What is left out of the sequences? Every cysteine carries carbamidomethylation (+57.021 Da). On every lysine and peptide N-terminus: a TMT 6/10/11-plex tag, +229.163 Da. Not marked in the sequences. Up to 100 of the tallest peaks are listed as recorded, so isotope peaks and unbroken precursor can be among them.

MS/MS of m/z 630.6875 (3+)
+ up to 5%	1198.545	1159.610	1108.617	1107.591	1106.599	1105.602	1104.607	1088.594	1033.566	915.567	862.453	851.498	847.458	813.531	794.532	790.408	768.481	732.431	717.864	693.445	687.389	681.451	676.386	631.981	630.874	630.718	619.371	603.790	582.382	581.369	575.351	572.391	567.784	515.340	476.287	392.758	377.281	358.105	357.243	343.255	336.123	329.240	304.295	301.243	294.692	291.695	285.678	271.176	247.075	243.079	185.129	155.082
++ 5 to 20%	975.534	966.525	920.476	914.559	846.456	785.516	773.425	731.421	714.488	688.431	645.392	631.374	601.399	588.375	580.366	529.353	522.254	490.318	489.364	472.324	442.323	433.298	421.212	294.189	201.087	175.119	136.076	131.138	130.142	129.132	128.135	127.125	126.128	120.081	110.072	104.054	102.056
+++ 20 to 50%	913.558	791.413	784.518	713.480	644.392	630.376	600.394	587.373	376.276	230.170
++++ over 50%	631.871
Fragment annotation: y(1) +K at 376.276; y(2) +N at 490.318; y(3) +P at 587.373; y(3)^2+ at 294.189; y(4) +G at 644.392; y(5) +S at 731.421; y(6) +D at 846.456; b(1) +V at 329.240; b(2) +I at 442.323; b(3) +S at 529.353; b(4) +A at 600.394; b(5) +L at 713.480; b(6) +A at 784.518; b(7) +E at 913.558; b(9) +MD at 1159.610; y(3)-NH3^2+ at 285.678; b(4)-H2O at 582.382; a(1) at 301.243; internal-GP at 155.082; internal-AL at 185.129; internal-AE at 201.087; internal-MD at 247.075; imm E at 102.056; imm M at 104.054; whole tag at 230.170; reporter at 126.128; reporter at 127.125; reporter at 128.135; reporter at 129.132; reporter at 130.142; reporter at 131.138; y(3)^2+ iso1 at 294.692; y(1) iso1 at 377.281; y(3) iso1 at 588.375; b(4) iso1 at 601.399; y(4) iso1 at 645.392; b(5) iso1 at 714.488; b(6) iso1 at 785.516; y(6) iso1 at 847.458; b(7) iso1 at 914.559; b(7) iso2 at 915.567
Best match: VISALAEMDSGPNK (secure, 99%)
Molecular formula: C76[13C]8H142N18[15N]2O26S
Theoretical neutral mass: 1889.0334 Da
Backbone bonds with an ion: 13 of 13
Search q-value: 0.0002
From protein: Kinesin-like protein KIF1A (Kif1a, F1M4A4)
Protein positions: 281-294
Taxon: Rattus norvegicus
Observed mass: 1889.041 Da
Stretches of unproven order: none

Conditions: Biological source: Rattus norvegicus. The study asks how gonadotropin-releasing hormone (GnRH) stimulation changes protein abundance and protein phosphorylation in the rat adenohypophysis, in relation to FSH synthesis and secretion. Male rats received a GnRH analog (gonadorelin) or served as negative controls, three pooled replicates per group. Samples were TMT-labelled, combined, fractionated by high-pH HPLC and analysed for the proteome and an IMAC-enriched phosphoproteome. Recorded for this sample: material: adenohypophysis; multiplexed conditions: negative control and GnRH (gonadorelin) treated. Peptides were generated by digestion with trypsin. Recorded with HCD fragmentation (instrument: Q Exactive HF).